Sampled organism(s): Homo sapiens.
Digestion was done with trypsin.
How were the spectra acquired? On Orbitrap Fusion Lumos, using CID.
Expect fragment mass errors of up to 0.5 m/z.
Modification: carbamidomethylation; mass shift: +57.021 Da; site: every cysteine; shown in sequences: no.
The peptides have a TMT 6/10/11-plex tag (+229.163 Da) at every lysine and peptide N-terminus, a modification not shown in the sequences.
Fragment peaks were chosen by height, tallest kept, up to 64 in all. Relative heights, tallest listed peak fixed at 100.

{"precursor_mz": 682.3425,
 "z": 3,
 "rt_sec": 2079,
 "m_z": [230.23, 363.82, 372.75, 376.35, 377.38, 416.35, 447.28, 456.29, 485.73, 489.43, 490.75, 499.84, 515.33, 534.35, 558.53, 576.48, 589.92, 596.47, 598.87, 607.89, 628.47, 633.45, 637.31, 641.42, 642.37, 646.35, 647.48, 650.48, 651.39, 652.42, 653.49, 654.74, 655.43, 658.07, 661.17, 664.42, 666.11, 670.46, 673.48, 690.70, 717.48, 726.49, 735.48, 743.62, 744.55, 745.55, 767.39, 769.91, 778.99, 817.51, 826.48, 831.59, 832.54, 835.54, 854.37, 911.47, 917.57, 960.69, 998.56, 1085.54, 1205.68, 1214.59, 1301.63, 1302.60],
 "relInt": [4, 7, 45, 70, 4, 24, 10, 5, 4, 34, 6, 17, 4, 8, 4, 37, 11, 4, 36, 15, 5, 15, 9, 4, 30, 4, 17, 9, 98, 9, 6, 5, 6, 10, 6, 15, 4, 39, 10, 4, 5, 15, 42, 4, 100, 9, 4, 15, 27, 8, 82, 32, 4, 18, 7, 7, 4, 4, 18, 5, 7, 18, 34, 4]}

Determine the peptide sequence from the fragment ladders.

The neutral mass is 2044.006 Da for the 3+ precursor at m/z 682.3425.

y ions: C-terminus first, starting mass water plus a proton (19.018):
y1 376.35: +357.33 = K(+229.16)
y2 489.43: +113.08 = L/I
y3 576.48: +87.05 = S
y4 647.48: +71.00 = A
y5 744.55: +97.07 = P
y6 831.59: +87.04 = S
y7 960.69: +129.10 = E
Difference between MH+ and the last y ion: 1084.32 = a gap (residues unknown)

b-ion series, N-terminus onward, starting at 1.007 (a proton):
b 767.39: +766.38 = a gap (residues unknown)
b 854.37: +86.98 = S
b 911.47: +57.10 = G
b 998.56: +87.09 = S
b 1085.54: +86.98 = S
b 1214.59: +129.05 = E
b 1301.63: +87.04 = S

Putting the steps together: <766.38>SGSSESPASLK. This is not a full sequence. Leu and Ile weigh the same, so both are written L.

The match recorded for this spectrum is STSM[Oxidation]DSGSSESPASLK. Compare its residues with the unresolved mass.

[TMT6plex]-STSM[Oxidation]D weighs 766.337, for the gap of 766.38.
Its calculated mass is 2044.004 Da, and the precursor gives 2044.006.

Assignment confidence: 99%
Identified fragments:
* 372.75 = y5^2
* 376.35 = y1
* 377.38 = y1 isotope
* 416.35 = y6^2
* 489.43 = y2
* 490.75 = b8-H2O^2
* 499.84 = b8^2
* 515.33 = y8-H2O^2
* 534.35 = b9-H2O^2
* 558.53 = y3-H2O
* 576.48 = y3
* 596.47 = y10^2
* 598.87 = b10-H2O^2
* 607.89 = b10^2
* 642.37 = b11-H2O^2
* 647.48 = y4
* 651.39 = b11^2
* 726.49 = y5-H2O or b13-H2O^2
* 735.48 = b13^2
* 744.55 = y5
* 745.55 = y5 isotope
* 767.39 = b5
* 769.91 = b14-H2O^2
* 778.99 = b14^2
* 826.48 = b15-H2O^2 or a6
* 831.59 = y6
* 832.54 = y6 isotope
* 835.54 = b15^2
* 854.37 = b6
* 911.47 = b7
* 960.69 = y7
* 998.56 = b8
* 1085.54 = b9
* 1214.59 = b10
* 1301.63 = b11
* 1302.60 = b11 isotope